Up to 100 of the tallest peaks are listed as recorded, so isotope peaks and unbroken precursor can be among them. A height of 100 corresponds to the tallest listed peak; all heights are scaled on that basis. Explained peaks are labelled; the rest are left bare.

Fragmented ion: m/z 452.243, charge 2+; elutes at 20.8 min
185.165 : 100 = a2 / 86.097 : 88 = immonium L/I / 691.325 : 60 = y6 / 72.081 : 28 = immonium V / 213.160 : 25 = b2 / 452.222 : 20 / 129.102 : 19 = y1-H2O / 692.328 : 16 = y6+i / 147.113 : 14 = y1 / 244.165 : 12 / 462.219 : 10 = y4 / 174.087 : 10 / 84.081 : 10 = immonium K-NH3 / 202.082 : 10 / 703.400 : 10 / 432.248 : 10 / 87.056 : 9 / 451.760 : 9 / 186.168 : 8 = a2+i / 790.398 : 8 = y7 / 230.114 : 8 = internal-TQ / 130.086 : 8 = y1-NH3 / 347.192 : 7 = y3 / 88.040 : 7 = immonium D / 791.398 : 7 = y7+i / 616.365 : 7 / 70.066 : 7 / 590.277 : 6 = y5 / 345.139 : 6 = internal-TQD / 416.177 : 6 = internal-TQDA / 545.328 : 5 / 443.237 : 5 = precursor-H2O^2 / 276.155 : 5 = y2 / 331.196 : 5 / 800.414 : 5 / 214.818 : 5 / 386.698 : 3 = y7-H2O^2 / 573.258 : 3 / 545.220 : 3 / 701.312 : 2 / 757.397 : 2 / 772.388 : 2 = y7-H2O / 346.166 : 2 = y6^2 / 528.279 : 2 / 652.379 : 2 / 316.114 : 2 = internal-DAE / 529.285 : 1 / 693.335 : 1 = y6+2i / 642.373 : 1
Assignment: LVTQDAEK 99%
Chemical formula: C38H66N10O15; Calculated monoisotopic mass: 902.4709 Da; Bond coverage: 7 of 7; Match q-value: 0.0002; Protein match: Lysine-specific demethylase 5B (Kdm5b, Q80Y84); Position in protein: 802-809; Measured neutral mass: 902.471 Da; Order taken from the database: none

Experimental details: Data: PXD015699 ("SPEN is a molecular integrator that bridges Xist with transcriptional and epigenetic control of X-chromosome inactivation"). The sample material stems from Mus musculus. Conditions of this sample: material: nuclear extract; extract: GFP-trap immunoprecipitate. The protease used was trypsin. The instrument was Q Exactive HF-X, and the fragmentation method was HCD.